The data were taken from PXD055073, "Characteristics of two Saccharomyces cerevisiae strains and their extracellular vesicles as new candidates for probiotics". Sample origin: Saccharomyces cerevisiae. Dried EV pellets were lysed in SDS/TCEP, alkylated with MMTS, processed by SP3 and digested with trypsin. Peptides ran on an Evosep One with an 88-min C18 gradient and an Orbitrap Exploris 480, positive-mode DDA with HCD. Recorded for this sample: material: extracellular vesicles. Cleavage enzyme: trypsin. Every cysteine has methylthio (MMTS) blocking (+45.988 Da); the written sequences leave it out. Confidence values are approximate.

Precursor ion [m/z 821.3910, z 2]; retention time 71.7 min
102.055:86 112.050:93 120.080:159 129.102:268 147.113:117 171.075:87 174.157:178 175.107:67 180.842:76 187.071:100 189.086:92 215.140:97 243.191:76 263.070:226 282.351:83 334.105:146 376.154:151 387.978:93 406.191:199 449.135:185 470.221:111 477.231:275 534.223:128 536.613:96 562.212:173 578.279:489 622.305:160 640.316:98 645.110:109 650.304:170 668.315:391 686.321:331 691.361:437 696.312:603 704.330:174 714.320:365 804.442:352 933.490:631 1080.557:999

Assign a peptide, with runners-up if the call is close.
* GEM[Oxidation]DLFEILTAGSDK (prob. 0.99)

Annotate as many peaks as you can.
y10 (1080.56); y9 (933.49); y6 (578.28); y7 (691.36); y8 (804.44); y5 (477.23); y1-H2O (129.10); M[Oxidation]D internal (263.07); y4 (406.19); b4 (449.14); b5 (562.21); F immonium (120.08); M[Oxidation]DL internal (376.15); b3 (334.11); a5 (534.22); y1 (147.11); b2 (187.07); LT internal (215.14); E immonium (102.06)

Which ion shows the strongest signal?
Peak m/z 1080.557 -> y10: the last 10 residues (FEILTAGSDK), charge 1+.

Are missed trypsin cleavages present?
No, none.